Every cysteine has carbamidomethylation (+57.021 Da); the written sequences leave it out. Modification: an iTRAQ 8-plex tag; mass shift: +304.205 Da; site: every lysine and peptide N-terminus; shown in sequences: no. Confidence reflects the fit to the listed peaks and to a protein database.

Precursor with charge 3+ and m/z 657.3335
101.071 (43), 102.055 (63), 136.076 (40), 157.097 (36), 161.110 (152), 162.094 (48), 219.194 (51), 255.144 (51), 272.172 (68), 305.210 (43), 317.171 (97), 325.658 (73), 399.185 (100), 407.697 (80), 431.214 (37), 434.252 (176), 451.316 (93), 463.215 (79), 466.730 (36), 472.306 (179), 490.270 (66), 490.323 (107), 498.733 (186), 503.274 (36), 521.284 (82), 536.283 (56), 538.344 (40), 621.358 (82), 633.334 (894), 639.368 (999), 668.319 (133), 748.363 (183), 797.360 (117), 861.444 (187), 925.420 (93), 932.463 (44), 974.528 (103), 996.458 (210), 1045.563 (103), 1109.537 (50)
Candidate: ESM(+15.99)EQALLDPTYPR
Chance of being right: 99%
Monoisotopic mass: 1968.9769 Da
Precursor error: +0.9 ppm
Intensity explained: 54%
Bond coverage: 11 of 13
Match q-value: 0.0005
Protein's organism: Phaeodactylum tricornutum
Labelled peaks:
101.071 43 imm(Q)
102.055 63 imm(E)
136.076 40 imm(Y)
157.097 36 ?
161.110 152 ?
162.094 48 ?
219.194 51 ?
255.144 51 y2-NH3
272.172 68 y2
305.210 43 tag ion
317.171 97 y5 2+
325.658 73 ?
399.185 100 ?
407.697 80 ?
431.214 37 ?
434.252 176 b1
451.316 93 ?
463.215 79 ?
466.730 36 ?
472.306 179 ?
490.270 66 ?
490.323 107 ?
498.733 186 ?
503.274 36 b2-H2O
521.284 82 b2
536.283 56 y4
538.344 40 ?
621.358 82 ?
633.334 894 y5
639.368 999 ?
668.319 133 b3
748.363 183 y6
797.360 117 b4
861.444 187 y7
925.420 93 b5
932.463 44 b6-CH4SO
974.528 103 y8
996.458 210 b6
1045.563 103 y9
1109.537 50 b7

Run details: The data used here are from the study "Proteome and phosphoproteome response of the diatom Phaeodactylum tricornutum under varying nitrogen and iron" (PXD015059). The biological material was derived from Phaeodactylum tricornutum. Sample details: material: cells. For digestion, trypsin was used. Measurements were performed with LTQ Orbitrap Velos as the instrument.